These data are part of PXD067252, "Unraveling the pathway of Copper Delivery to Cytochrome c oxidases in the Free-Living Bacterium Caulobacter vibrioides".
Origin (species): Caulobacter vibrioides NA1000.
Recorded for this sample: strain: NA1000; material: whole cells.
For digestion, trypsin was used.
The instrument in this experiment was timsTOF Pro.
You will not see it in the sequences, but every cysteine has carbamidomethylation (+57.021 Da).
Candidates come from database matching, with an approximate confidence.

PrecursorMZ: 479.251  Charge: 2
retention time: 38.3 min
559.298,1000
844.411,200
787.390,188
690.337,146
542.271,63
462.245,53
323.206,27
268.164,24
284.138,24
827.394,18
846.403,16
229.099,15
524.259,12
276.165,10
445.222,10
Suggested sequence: LGPMPWTR (99%)
Modified residues: none
Calculated mass: 956.4902 Da
Cleavages seen: 6 of 7
From protein: 4-hydroxy-2-oxoglutarate aldolase/2-dehydro-3-deoxyphosphogluconate aldolase (CCNA_01562, A0A0H3C6Y5)
Protein positions: 154-161
Specificity: one end was not made by the enzyme
Order not shown by the fragments: T7-R8
Fragment assignments:
| m/z | ion |
|---|---|
| 229.099 | int. PM |
| 268.164 | b3 |
| 276.165 | y2 |
| 284.138 | int. PW |
| 445.222 | y3-NH3 |
| 462.245 | y3 |
| 542.271 | y4-NH3 |
| 559.298 | y4 |
| 690.337 | y5 |
| 787.390 | y6 |
| 844.411 | y7 |